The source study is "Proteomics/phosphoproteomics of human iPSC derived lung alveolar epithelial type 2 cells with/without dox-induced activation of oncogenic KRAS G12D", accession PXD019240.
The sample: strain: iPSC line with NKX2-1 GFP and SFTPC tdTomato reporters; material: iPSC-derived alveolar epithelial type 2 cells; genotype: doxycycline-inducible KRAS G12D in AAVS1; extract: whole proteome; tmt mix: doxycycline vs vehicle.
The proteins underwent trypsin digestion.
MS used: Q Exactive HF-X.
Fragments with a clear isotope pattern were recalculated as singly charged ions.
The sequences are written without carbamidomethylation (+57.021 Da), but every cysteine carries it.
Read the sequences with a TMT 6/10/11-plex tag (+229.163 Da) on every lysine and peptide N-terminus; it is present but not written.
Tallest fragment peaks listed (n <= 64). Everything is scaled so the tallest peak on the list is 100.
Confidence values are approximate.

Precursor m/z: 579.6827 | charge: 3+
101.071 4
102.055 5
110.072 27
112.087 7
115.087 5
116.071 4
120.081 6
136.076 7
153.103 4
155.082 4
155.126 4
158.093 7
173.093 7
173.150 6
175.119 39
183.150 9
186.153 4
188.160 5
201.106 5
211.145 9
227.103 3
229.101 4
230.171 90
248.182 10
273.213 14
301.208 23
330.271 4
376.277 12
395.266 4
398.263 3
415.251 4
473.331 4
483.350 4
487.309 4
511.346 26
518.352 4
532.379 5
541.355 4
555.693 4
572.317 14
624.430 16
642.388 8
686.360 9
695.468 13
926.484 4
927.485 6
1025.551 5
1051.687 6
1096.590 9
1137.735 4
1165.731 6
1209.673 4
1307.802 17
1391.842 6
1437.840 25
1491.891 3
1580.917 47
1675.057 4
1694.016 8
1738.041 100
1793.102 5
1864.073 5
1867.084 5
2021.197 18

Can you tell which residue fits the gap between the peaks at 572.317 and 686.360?
The interval measures 114.043 and matches asparagine (N), residue mass 114.043.

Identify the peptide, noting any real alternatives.
APIIAVTRNPQTAR (prob. 0.99)

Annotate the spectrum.
Q immonium 101.071
R-17 immonium 112.087
y1-17 158.093
y1 175.119
cleaved tag 230.171
a1 273.213
b1 301.208
int. PIIA 395.266
b2 398.263
a3 483.350
b3 511.346
y5 572.317
b4 624.430
y6 686.360
b5 695.468
y8-17 926.484
y9-17 1025.551
b8 1051.687
y10-17 1096.590
a9 1137.735
b9 1165.731
y11-17 1209.673
b12 1491.891

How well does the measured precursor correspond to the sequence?
+0.2 ppm, based on a calculated m/z of 579.6826.

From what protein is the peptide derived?
Pyruvate kinase PKM (PKM, P14618), residues 448 to 461.

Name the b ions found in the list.
b1, b2, b3, b4, b5, b8, b9 and b12.

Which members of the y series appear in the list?
y1, y5 and y6.